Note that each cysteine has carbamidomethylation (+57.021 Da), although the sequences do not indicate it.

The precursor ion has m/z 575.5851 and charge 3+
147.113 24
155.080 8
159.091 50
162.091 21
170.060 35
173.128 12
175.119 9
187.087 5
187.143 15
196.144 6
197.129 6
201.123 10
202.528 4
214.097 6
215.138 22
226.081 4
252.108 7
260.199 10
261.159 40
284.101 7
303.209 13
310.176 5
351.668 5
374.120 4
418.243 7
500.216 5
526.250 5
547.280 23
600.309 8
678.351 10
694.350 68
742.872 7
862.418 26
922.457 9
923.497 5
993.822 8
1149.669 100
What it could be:
1. WNEDEEDIFEDRK, probability 99%
PTMs: none
Molecular formula: C74H105N19O29
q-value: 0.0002
Organism: Caenorhabditis elegans
Measured neutral mass: 1723.733 Da
Fragment annotation:
y1 147.113
W immonium 159.091
b2-NH3 284.101
y2 303.209
internal-EDE 374.120
y3 418.243
y8++ 526.250
y4 547.280
y5 694.350
y7 922.457

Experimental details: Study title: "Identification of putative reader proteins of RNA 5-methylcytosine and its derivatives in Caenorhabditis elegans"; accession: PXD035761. Sample organism: Caenorhabditis elegans. Whole-worm lysate pulldown with biotinylated modified RNA baits; TCEP reduction, iodoacetamide alkylation, Lys-C/trypsin digestion, C18 desalting; nano RP-LC (50 cm EASY-Spray C18, 4 h gradient) on Q Exactive, DDA top-15 HCD; MaxQuant, iBAQ. The peptides result from digestion with trypsin. Acquisition instrument: Q Exactive. Charge deconvolution was applied to those fragments whose charge was readable.